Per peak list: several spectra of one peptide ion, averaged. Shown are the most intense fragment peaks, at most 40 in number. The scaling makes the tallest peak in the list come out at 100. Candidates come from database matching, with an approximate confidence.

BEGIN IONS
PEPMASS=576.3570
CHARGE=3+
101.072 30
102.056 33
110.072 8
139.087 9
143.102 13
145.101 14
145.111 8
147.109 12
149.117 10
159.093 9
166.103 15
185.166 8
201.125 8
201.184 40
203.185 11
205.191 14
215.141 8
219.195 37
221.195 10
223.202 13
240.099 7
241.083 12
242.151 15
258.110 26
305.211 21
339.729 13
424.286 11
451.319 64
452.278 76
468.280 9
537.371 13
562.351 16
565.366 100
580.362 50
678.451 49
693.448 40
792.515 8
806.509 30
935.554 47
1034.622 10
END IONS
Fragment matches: 451.319 y1+, 580.362 y2+, 693.448 y3+, 792.515 y4+, 452.278 b1+, 565.366 b2+, 678.451 b3+, 806.509 b4+, 935.554 b5+, 1034.622 b6+, 562.351 y2-H2O+, 424.286 a1+, 537.371 a2+, 240.099 QE-H2O internal, 242.151 LQ internal, 258.110 QE internal, 101.072 immonium Q, 102.056 immonium E, 305.211 cleaved tag
Putative peptide: (+304.21)-FLLQEVLEK(+304.21) [firm, 99%]
Modified residues: an iTRAQ 8-plex tag on the N-terminus and an iTRAQ 8-plex tag on K9; Calculated monoisotopic mass: 1726.0490 Da; Cleavages seen: 8 of 8; Protein match: Uncharacterized lipoprotein YajG (yajG, P0ADA5); Position in protein: 78-86; Order taken from the database: none

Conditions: organism=Escherichia coli. The technique used to fragment the peptides was HCD.